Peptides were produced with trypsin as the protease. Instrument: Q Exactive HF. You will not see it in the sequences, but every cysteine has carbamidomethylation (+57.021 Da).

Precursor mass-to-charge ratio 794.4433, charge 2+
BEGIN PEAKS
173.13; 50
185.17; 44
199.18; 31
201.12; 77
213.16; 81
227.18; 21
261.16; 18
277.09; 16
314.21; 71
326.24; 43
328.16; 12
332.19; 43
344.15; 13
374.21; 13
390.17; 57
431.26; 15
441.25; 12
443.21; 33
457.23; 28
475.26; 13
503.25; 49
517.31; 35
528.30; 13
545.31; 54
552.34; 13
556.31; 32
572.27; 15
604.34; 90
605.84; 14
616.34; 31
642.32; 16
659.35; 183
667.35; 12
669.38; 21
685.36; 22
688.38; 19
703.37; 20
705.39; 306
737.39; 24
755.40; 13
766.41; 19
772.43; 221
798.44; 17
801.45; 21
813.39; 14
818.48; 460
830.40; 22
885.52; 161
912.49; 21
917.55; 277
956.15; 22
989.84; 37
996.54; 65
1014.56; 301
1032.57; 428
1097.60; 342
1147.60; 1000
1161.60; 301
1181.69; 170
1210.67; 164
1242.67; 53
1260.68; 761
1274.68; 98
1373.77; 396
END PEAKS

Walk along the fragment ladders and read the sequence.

Since the precursor at m/z 794.4433 has charge 2+, its neutral mass is 1586.872 Da.

y ladder (C-terminus first), start = water + proton (19.018):
y2 261.16: +242.14 = a gap that may be E + L/I, or K + N (this step gives no order)
y3 332.19: +71.03 = A
y4 431.26: +99.07 = V
y5 545.31: +114.05 = N
y6 659.35: +114.04 = N
y7 772.43: +113.08 = L/I
y8 885.52: +113.09 = L/I
y9 1014.56: +129.04 = E
y10 1161.60: +147.04 = M(+15.99)
y11 1274.68: +113.08 = L/I
Delta (MH+ - last y): 313.20 = a stretch of undetermined residues

Reading from the N-terminal end, the b series starts at a proton (1.007):
b2 201.12: +200.11 = a gap that may be L/I + S, or T + V (this step gives no order)
b3 314.21: +113.09 = L/I
b? 703.37: +389.16 = a stretch of undetermined residues

These steps get as far as (200.11 Da)LLM[+15.9949]ELLNNVA(242.14 Da), leaving the gaps open. Leu and Ile weigh the same, so both are written L.

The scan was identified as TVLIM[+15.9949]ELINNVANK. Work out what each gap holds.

Gap 200.11 -> TV (200.116)
Gap 242.14 -> NK (242.138)
Calculated mass 1586.870 Da; observed 1586.872 Da.

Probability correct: 99%
Assignments: a2 = 173.13; b2 = 201.12; y2 = 261.16; b3 = 314.21; internal-NNV = 328.16; y3 = 332.19; internal-LIM[+15.9949] = 374.21; internal-IM[+15.9949]E = 390.17; y4 = 431.26; internal-LIM[+15.9949]E = 503.25; y5 = 545.31; y6-NH3 = 642.32; y6 = 659.35; b6-H2O = 685.36; b6 = 703.37; y7-NH3 = 755.40; y7 = 772.43; b7-H2O = 798.44; y8 = 885.52; y9 = 1014.56; y10-CH4SO = 1097.60; y10 = 1161.60; y11-CH4SO = 1210.67; y11 = 1274.68
Probable second peptide in the scan: VLLLDDVLTSGTAIR/2 at m/z 793.46, with b2 = 213.16; b3 = 326.24; y5 = 517.31; y6 = 604.34; y7 = 705.39; y8 = 818.48; y9 = 917.55; y10 = 1032.57; y11 = 1147.60; y12 = 1260.68; y13 = 1373.77